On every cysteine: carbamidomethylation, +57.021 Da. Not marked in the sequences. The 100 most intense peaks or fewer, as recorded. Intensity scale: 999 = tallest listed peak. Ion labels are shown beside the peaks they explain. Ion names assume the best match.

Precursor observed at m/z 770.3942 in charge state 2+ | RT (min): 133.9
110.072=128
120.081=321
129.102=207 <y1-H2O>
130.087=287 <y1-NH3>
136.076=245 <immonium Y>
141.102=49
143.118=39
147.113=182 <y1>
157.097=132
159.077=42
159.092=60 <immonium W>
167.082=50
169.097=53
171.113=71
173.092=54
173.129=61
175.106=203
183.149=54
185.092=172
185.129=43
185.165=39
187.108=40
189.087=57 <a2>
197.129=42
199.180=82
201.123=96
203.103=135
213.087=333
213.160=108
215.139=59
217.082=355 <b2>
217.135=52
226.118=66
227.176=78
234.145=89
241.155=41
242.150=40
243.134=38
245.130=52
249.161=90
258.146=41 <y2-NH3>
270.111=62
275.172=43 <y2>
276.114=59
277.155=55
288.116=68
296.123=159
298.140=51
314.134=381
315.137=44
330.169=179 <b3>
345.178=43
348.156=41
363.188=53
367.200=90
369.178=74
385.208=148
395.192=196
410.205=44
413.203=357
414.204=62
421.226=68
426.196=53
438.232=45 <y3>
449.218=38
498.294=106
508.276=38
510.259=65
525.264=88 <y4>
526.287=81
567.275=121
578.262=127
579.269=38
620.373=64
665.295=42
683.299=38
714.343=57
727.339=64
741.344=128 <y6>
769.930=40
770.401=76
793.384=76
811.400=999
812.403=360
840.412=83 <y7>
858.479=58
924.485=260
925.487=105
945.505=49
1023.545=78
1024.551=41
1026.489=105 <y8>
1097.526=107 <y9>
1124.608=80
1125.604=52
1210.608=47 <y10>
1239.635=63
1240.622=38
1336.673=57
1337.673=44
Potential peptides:
1. SEILAWVSESYQK (confidence 90%)
PTMs: none
Theoretical neutral mass: 1538.7617 Da
Cleavages seen: 10 of 12
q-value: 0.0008
Protein match: EF-hand domain-containing protein (calu-2, Q9TYS8)
Residues: 68-80
Species: Caenorhabditis elegans
Order not shown by the fragments: S1-E2, S8-E9
Another precursor seems to contribute: TTPDTVIPFGFESK [z=2] - b2 203.103, y2 234.145, y3 363.188, y4 510.259, y5 567.275, y6 714.343, y7 811.400, y8 924.485, y9 1023.545, y11 1239.635, y12 1336.673

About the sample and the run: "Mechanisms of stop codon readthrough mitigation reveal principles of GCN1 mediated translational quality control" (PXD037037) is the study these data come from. Species listed for the study: Caenorhabditis elegans and Homo sapiens. The enzyme used for digestion was trypsin. The spectra come from Q Exactive HF, and fragmentation was by HCD.